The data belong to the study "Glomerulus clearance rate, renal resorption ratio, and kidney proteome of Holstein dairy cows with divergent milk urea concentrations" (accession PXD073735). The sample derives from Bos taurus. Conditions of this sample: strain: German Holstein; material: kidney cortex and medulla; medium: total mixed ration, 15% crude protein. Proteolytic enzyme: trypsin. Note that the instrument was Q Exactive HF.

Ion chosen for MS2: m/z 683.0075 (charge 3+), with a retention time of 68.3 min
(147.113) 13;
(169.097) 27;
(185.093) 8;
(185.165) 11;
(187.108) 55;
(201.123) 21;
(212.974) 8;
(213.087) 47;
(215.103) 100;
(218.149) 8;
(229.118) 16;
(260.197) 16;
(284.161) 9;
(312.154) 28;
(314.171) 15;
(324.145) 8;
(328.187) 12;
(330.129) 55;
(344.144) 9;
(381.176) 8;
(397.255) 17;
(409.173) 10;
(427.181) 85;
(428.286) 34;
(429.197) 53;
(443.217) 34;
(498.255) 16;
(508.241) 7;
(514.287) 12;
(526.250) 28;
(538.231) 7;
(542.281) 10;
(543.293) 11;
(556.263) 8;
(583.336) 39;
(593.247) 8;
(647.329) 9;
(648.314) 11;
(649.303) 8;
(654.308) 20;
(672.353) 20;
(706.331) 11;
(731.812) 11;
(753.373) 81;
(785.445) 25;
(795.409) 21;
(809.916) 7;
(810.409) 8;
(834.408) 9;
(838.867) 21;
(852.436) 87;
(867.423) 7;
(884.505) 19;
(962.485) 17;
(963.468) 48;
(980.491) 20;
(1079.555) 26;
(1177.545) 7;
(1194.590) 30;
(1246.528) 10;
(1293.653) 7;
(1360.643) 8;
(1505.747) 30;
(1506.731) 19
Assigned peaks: 147.113 y1 +K, 260.197 y2 +L, 397.255 y3 +H, 583.336 y4 +W, 795.409 y6 +PD, 852.436 y7 +G, 980.491 y8 +Q, 1079.555 y9 +V, 1194.590 y10 +D, 1293.653 y11 +V, 647.329 y11^2, 1505.747 y13 +PD, 753.373 y13^2, 809.916 y14^2 +I, 867.423 y15^2 +D, 215.103 b2 +VD, 314.171 b3 +V, 429.197 b4 +D, 542.281 b5 +I, 962.485 y8-H2O, 963.468 y8-NH3, 187.108 a2, 514.287 a5, 201.123 int. DI-CO, 213.087 int. PD, 229.118 int. DI, 312.154 int. PDV, 324.145 int. WH, 328.187 int. VDI, 330.129 int. DVD, 427.181 int. PDVD, 526.250 int. PDVDV, 654.308 int. PDVDVQ
Candidates, best first:
1. VDVDIPDVDVQGPDWHLK (prob. 98%)
Modifications: none; Chemical formula: C92H139N23O30; Intensity explained: 72%; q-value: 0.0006; Source protein: AHNAK nucleoprotein (AHNAK, A0A3Q1NE82); Protein positions: 1622-1639; Taxon: Bos taurus
Probable second peptide in the scan: SPEELAQKYDDGEVDAVVLEDPLAK, 4+, precursor 683.34. Ions: 185.093 b2, 218.149 y2, 428.286 y4, 556.263 b5, 672.353 y6, 785.445 y7, 884.505 y8